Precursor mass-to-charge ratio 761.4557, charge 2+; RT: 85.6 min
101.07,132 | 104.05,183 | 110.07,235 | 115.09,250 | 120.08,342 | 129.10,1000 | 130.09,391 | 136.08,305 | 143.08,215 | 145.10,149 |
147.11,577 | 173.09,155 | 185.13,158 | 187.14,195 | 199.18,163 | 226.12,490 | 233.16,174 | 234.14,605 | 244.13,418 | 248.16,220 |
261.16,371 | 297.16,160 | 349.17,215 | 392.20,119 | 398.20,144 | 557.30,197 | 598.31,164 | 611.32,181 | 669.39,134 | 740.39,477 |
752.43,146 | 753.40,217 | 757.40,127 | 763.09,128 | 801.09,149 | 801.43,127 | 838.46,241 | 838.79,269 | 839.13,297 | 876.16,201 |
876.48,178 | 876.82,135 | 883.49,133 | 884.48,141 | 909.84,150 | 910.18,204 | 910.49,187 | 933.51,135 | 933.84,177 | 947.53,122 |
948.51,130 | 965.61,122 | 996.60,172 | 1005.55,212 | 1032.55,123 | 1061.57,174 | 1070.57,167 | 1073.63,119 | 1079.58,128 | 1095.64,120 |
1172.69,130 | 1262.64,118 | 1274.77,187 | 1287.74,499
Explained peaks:
- 147.11: y1
- 248.16: y2
- 557.30: y5
- 883.49: y8
- 996.60: y9
- 1095.64: y10
- 669.39: y12^2
- 185.13: b2
- 965.61: b9
- 1274.77: b12
- 129.10: y1-H2O
- 130.09: y1-NH3
- 752.43: prec-H2O^2
Top candidate: ALLEVLGRLPPDTK, confident, 99%
Mods: none | Molecular formula: C69H120N18O20 | Theoretical neutral mass: 1520.8926 Da | Precursor mass error: +2.8 ppm | Bond coverage: 7 of 13 | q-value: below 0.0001 | Protein's organism: Mus musculus | Stretches of unproven order: A1-L2, L3-E4, G7-L9, P10-D12

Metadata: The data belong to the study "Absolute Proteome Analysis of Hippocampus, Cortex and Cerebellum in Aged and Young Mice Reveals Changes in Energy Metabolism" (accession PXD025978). Species: Mus musculus. The sample: strain: C57BL/10J; extract: SDS lysate, MED FASP LysC and trypsin digest. Digestion enzyme: trypsin. Fragmentation was carried out by HCD, with Q Exactive HF as the instrument.